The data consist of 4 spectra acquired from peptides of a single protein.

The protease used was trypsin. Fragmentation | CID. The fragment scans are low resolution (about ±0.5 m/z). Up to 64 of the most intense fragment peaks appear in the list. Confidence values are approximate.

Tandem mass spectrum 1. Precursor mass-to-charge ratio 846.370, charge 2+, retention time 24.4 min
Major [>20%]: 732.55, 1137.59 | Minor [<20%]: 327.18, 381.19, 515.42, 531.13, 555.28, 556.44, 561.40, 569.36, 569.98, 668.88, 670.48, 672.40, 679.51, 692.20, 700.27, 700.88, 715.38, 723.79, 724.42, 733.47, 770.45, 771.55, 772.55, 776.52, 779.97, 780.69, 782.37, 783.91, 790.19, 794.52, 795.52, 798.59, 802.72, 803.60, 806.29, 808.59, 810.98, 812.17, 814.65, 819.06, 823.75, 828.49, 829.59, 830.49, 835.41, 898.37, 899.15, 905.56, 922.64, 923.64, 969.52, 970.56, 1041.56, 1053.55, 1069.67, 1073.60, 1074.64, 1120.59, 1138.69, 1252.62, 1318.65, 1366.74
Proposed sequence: LDPNDPAAQM(+15.99)QNSM(+15.99)K
Conf.: almost certain, 99%
Fragment assignments: 555.28 (b5), 556.44 (b5+i), 569.36 (y10²⁺), 723.79 (y13-H2O²⁺ or y13-NH3²⁺), 732.55 (y13²⁺), 770.45 (y6), 794.52 (b8), 898.37 (y7), 905.56 (b9-NH3), 922.64 (b9), 923.64 (b9+i), 969.52 (y8), 970.56 (y8+i), 1041.56 (a10), 1069.67 (b10), 1137.59 (y10), 1138.69 (y10+i), 1252.62 (y11)

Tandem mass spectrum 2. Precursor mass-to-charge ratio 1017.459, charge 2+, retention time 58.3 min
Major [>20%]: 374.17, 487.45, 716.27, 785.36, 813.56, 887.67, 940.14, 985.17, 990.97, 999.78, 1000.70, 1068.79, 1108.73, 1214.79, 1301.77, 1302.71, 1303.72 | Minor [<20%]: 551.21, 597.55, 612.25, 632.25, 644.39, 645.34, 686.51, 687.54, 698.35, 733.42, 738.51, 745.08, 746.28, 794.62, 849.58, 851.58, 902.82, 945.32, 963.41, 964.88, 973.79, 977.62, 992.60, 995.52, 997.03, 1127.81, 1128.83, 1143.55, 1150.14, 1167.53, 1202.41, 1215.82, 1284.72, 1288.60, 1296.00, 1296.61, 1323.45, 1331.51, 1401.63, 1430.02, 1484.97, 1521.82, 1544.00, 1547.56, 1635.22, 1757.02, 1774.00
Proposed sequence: EMTENGASSDYYAQLLNK
Conf.: almost certain, 99%
Fragment assignments: 374.17 (y3), 487.45 (y4), 597.55 (y5-H2O), 644.39 (b6-H2O), 686.51 (y6), 716.27 (b7-NH3), 733.42 (b7), 849.58 (y7), 887.67 (y16²⁺), 1127.81 (y9), 1167.53 (b11-H2O), 1214.79 (y10), 1215.82 (y10+i), 1284.72 (y11-NH3), 1301.77 (y11), 1302.71 (y11+i), 1331.51 (b12-NH3), 1401.63 (b13-H2O), 1547.56 (b14), 1774.00 (y16)

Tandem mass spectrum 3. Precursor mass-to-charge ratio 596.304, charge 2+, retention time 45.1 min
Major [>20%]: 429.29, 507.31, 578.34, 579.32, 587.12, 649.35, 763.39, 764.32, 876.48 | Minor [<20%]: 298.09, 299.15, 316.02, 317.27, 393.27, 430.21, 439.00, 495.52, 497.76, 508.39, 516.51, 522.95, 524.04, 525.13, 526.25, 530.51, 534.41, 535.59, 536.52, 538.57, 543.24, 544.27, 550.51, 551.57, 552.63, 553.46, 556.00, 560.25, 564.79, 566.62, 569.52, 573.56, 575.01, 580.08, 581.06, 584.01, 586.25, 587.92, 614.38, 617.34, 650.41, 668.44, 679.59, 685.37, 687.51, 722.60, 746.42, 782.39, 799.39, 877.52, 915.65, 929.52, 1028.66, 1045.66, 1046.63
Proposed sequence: DSLLNAANM(+15.99)VK
Conf.: almost certain, 99%
Fragment assignments: 298.09 (b3-H2O), 393.27 (y3), 429.29 (b4), 430.21 (b4+i), 495.52 (y9²⁺), 507.31 (y4), 508.39 (y4+i), 526.25 (b5-NH3), 543.24 (b5), 544.27 (b5+i), 578.34 (y5), 579.32 (y5+i), 587.12 (p-H2O²⁺), 614.38 (b6), 649.35 (y6), 650.41 (y6+i), 668.44 (b7-NH3), 685.37 (b7), 746.42 (y7-NH3), 763.39 (y7), 764.32 (y7+i), 782.39 (b8-NH3), 799.39 (b8), 876.48 (y8), 877.52 (y8+i), 929.52 (b9-NH3), 1045.66 (b10), 1046.63 (b10+i)

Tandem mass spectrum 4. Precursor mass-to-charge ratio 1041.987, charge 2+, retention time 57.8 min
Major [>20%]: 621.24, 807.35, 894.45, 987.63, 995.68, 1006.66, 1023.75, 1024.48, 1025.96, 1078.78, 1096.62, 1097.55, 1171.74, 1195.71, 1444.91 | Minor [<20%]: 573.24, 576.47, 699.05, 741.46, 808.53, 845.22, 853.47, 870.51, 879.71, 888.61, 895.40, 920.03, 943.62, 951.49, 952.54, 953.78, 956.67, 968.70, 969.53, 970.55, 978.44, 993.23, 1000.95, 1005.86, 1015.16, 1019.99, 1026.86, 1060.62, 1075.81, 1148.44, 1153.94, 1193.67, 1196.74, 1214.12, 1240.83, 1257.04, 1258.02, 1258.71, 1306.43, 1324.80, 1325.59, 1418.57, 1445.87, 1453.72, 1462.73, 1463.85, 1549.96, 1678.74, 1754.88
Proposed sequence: NLTSLTEEVTTSSVSEDDR
Conf.: almost certain, 99%
Fragment assignments: 621.24 (y5), 741.46 (b7-H2O), 807.35 (y7), 808.53 (y7+i), 870.51 (b8-H2O), 888.61 (b8), 894.45 (y8), 895.40 (y8+i), 969.53 (b9-H2O), 970.55 (b9-NH3), 978.44 (y9-NH3), 987.63 (b9), 995.68 (y9), 1096.62 (y10), 1097.55 (y10+i), 1171.74 (b11-H2O), 1195.71 (y11), 1196.74 (y11+i), 1258.71 (b12-H2O), 1324.80 (y12), 1444.91 (b14-H2O), 1445.87 (b14-H2O+i), 1453.72 (y13), 1462.73 (b14), 1463.85 (b14+i), 1549.96 (b15), 1678.74 (b16), 1754.88 (y16)

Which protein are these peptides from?
YidC/Oxa1 family membrane protein insertase (SAMN02745229_03285, A0A1M6C5X2, Butyrivibrio fibrisolvens).

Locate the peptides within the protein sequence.
EMTENGASSDYYAQLLNK (178-195), LDPNDPAAQMQNSMK (297-311), NLTSLTEEVTTSSVSEDDR (394-412), DSLLNAANMVK (431-441).

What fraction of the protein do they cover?
Of the 447 residues in the protein, the peptides cover 63, or 14%.